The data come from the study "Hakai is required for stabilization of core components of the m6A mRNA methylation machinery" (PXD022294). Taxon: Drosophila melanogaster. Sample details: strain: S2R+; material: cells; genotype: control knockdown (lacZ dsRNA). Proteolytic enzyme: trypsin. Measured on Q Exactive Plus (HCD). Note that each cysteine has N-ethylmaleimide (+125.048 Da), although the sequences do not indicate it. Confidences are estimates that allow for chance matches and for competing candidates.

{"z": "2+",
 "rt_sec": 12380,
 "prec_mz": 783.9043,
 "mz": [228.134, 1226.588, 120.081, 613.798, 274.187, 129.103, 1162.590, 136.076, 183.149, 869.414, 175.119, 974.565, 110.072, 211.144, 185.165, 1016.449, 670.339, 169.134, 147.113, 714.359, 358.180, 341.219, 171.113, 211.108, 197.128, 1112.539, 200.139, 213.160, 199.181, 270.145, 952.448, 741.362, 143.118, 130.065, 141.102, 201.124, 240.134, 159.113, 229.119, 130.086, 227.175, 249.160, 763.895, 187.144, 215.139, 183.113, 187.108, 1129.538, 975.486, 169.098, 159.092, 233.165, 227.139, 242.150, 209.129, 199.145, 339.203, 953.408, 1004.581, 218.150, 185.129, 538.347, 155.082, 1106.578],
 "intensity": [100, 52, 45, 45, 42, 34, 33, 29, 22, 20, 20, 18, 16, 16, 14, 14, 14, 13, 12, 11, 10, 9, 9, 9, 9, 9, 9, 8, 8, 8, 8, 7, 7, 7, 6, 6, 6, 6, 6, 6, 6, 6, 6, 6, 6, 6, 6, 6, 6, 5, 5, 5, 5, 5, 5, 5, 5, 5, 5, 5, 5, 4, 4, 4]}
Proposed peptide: INIPIM[Oxidation]GFEFDVR (prob. 0.99)
Elemental formula: C72H111N17O20S | Theoretical neutral mass: 1565.7912 Da | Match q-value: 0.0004 | Organism: Drosophila melanogaster | Order not fixed by the main ion series: I1-N2, G7-D11
Peak annotations:
120.08 → imm(F)
175.12 → y1
183.15 → int(IP-CO)
200.14 → a2
211.11 → b2-NH3
211.14 → int(IP)
228.13 → b2
274.19 → y2
341.22 → b3
358.18 → int(PIM[Oxidation])
613.80 → y10²⁺
670.34 → y11²⁺
869.41 → y7
952.45 → y8-CH4SO
1016.45 → y8
1129.54 → y9
1162.59 → y10-CH4SO
1226.59 → y10